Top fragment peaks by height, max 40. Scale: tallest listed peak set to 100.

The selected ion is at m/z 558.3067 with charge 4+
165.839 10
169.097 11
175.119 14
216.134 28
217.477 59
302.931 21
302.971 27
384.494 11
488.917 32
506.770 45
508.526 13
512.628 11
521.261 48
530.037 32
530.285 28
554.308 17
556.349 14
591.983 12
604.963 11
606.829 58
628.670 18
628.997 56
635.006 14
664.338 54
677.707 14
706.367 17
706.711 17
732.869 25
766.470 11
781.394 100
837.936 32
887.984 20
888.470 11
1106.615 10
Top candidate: LSKQVLPHDSLPANSQPSRR
Confidence: 90%
Mods: none; Theoretical neutral mass: 2229.1978 Da; Bonds covered: 9 of 19; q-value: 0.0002; Source protein: Histone acetyltransferase KAT6A (KAT6A, Q92794); Residues: 846-865; Residues the ladder does not order: S2-Q4, S10-L11, P12-R19
Assignments:
169.097,int. PA
175.119,y1
216.134,int. SK
488.917,y13^3
506.770,y9^2
521.261,y14^3
530.037,y19^4
530.285,y19^4 13C
554.308,y10-H2O^2
556.349,b5
591.983,y16^3
606.829,y11^2
664.338,y12^2
706.367,y19^3
732.869,y13^2
766.470,b7
781.394,y14^2
837.936,y15^2

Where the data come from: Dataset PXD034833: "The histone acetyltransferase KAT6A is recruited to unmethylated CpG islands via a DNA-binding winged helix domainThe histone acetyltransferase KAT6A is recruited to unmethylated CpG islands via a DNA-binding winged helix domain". The biological source of the sample is Homo sapiens. Experimental condition: strain: HEK293; material: cells; extract: FLAG immunoprecipitation. Protein cleavage by trypsin. These are HCD spectra acquired on Q Exactive HF.